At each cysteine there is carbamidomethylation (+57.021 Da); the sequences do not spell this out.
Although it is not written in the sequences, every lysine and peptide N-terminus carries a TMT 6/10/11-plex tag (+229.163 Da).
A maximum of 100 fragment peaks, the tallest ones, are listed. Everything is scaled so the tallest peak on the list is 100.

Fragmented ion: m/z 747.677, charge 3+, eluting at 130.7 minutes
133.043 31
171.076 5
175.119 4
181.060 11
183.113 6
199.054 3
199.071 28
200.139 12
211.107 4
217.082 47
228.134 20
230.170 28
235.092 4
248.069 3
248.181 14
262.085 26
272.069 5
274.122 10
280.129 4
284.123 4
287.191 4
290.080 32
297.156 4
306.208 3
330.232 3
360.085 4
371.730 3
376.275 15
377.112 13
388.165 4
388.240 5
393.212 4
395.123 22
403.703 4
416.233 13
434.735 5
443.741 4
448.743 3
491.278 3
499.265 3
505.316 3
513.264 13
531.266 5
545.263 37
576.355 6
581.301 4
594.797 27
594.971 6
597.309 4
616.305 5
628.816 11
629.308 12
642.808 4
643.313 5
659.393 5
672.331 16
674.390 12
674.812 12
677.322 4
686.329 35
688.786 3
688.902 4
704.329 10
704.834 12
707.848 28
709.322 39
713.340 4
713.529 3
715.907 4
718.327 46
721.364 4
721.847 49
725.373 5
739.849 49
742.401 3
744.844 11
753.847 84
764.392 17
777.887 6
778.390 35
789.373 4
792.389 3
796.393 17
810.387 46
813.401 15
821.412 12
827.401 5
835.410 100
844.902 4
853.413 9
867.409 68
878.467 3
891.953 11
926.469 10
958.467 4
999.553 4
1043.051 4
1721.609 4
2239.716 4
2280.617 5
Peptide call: GEM[+15.9949]SRPGEVCSALNLCES
Reliability: 80%
Lower-ranked matches: GEMSRP[+15.9949]GEVCSALNLCES (prob. 15%)
Source protein: Prosaposin (PSAP, P07602) | Location: 123-140 | Neutral mass: 2240.009 Da
Fragment assignments for the leading candidate:
y2	235.092
y3	395.123
b1	287.191
b2	416.233
b5++	403.703
b8++	545.263
b9++	594.797
b10++	674.812
b11++	718.327
b12++	753.847
b13++	810.387
b14++	867.409
y2-H2O	217.082
y3-H2O	377.112
b5-CH4SO	742.401
b5-NH3	789.373
b11-H2O++	709.322
b12-H2O++	744.844
a2	388.240
int PGE	284.123
int NLC	388.165
C(cam) immonium	133.043
whole tag	230.170

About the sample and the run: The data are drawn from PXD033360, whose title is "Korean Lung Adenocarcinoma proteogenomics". The sample was prepared from Homo sapiens. The sample: material: lung tissue; clinical group: never-smoker lung adenocarcinoma without EGFR or ALK alteration; extract: tryptic peptides, high-pH reversed-phase fraction, global proteome; fraction: 16. The digestion used trypsin. Instrument and fragmentation method: Q Exactive, HCD.